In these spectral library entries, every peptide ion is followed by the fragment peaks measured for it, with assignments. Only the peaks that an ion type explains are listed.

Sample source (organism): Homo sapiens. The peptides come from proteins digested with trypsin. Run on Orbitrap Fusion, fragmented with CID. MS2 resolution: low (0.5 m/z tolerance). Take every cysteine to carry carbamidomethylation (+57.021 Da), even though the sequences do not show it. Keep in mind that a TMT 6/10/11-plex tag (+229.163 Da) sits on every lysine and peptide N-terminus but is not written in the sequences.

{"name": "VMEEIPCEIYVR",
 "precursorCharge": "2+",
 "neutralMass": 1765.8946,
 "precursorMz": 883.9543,
 "ms2": [[550.28, 27, "y4"], [589.24, 22, "b3"], [690.44, 16, "a4"], [718.45, 76, "b4"], [831.42, 100, "b5"], [874.93, 32, "parent-H2O(2+)"], [936.40, 75, "y7"], [937.59, 17, "y7 iso1"], [1049.59, 33, "y8"], [1088.67, 13, "b7"], [1178.63, 16, "y9"], [1217.39, 17, "b8"], [1307.76, 19, "y10"], [1330.68, 10, "b9"], [1438.72, 51, "y11"], [1439.59, 14, "y11 iso1"], [1493.77, 10, "b10"]]}
How sure: very strong

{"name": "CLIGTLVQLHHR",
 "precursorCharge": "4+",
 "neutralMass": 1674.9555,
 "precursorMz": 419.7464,
 "ms2": [[175.08, 3, "y1"], [308.65, 30, "b3(2+)"], [312.15, 5, "y2"], [390.18, 13, "b1"], [391.29, 2, "b1 iso1"], [395.43, 11, "y6(2+)"], [502.39, 7, "y8(2+)"], [503.27, 46, "b2"], [504.25, 13, "b2 iso1"], [521.96, 100, "y9-H2O(2+)"], [530.82, 64, "y9(2+)"], [578.49, 14, "y10-H2O(2+)"], [587.34, 3, "y10(2+)"], [616.35, 7, "b3"], [617.37, 2, "b3 iso1"]]}
How sure: very strong